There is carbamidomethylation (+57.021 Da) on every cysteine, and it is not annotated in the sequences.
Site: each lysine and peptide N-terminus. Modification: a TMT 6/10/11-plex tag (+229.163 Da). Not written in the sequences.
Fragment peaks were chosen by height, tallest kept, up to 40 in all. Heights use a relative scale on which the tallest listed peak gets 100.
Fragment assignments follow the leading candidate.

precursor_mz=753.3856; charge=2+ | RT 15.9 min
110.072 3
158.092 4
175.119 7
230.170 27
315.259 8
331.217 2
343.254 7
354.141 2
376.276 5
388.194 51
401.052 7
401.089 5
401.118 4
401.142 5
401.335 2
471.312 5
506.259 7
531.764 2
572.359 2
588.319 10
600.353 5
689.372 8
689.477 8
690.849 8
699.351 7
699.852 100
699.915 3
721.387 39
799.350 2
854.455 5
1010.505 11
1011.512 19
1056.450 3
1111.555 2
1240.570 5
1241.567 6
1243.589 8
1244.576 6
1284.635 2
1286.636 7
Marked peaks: 110.07 = immonium H | 230.17 = tag ion | 331.22 = b1 | 376.28 = y1 | 588.32 = b4 | 721.39 = prec-CH4SO++ | 854.46 = y5-CH4SO | 1111.56 = y8-CH4SO
First choice: TAADHM(ox)EEK (probable, 90%)
Cleavages seen: 3 of 8
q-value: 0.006
Species: Rattus norvegicus
Observed mass: 1504.757 Da
Order not shown by the fragments: A2-D4, H5-E8

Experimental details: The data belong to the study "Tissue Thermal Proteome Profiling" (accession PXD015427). Material from Rattus norvegicus was analysed. The proteins were cleaved with trypsin. The instrument was Q Exactive, and the fragmentation method was HCD.